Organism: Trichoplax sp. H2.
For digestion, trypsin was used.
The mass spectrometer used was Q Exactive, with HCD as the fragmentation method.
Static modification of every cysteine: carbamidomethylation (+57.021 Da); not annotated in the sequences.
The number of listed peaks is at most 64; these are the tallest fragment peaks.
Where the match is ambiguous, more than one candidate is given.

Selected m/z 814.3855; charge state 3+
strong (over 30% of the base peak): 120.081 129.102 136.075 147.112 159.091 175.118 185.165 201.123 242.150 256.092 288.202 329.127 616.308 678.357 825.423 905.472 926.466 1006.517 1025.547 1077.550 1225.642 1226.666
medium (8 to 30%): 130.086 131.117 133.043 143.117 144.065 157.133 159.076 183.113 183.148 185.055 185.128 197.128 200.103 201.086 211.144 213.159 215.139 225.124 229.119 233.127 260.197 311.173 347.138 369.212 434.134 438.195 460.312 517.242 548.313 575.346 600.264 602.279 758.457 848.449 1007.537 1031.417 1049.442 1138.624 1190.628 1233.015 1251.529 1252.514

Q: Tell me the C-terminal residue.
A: The residue is lysine (K).

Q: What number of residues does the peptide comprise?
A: The peptide has 23 residues.

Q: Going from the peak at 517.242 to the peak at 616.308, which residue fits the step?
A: They sit 99.066 apart, and that matches valine (V) (residue mass 99.068).

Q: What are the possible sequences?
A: VSCLGVTCDGMAIATGSWDSLLK (firm)

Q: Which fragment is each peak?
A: y8 = 905.472, y1-H2O = 129.102, y10 = 1077.550, y1 = 147.112, y9 = 1006.517, b3-H2O = 329.127, immonium W = 159.091, b6 = 616.308, y1-NH3 = 130.086, y4 = 460.312, y7 = 848.449, y11 = 1190.628, immonium C(cam) = 133.043, b12 = 1251.529, b5 = 517.242, y5 = 575.346, b10 = 1049.442, b10-H2O = 1031.417, y2 = 260.197, b3 = 347.138, internal-TCDG = 434.134
Looks chimeric with: DSAQSLVTFFQDIR/2 at m/z 813.91, with y1 = 175.118, y2 = 288.202, b6 = 602.279, y5 = 678.357, y6 = 825.423, y7 = 926.466, y9 = 1138.624